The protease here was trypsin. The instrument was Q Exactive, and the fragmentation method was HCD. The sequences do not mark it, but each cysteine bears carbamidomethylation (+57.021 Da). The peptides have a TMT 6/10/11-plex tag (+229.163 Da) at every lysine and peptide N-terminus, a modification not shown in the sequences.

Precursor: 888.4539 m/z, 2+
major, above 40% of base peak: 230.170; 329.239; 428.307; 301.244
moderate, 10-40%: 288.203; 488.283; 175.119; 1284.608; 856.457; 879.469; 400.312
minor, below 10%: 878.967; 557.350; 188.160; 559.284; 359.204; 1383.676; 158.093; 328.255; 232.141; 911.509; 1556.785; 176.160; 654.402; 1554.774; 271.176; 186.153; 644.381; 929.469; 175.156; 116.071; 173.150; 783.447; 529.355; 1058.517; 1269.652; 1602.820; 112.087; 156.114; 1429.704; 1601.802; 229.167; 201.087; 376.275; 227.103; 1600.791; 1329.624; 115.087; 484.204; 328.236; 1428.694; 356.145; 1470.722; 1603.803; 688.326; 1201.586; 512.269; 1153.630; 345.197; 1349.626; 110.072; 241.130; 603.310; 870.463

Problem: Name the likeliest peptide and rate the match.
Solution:
- VVPEEQLEAETM(+15.99)R | 0.99

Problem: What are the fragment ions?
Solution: 112.087 R-17 immonium, 158.093 y1-17, 175.119 y1, 230.170 tag ion, 301.244 a1, 329.239 b1, 356.145 internal-PEE, 359.204 y3-64, 400.312 a2, 428.307 b2, 484.204 internal-PEEQ, 559.284 y5-64, 654.402 b4, 688.326 y6-64, 783.447 b5, 856.457 p-64(2+), 911.509 b6, 929.469 y8-64, 1058.517 y9-64, 1153.630 b8, 1284.608 y11-64, 1383.676 y12-64, 1601.802 b12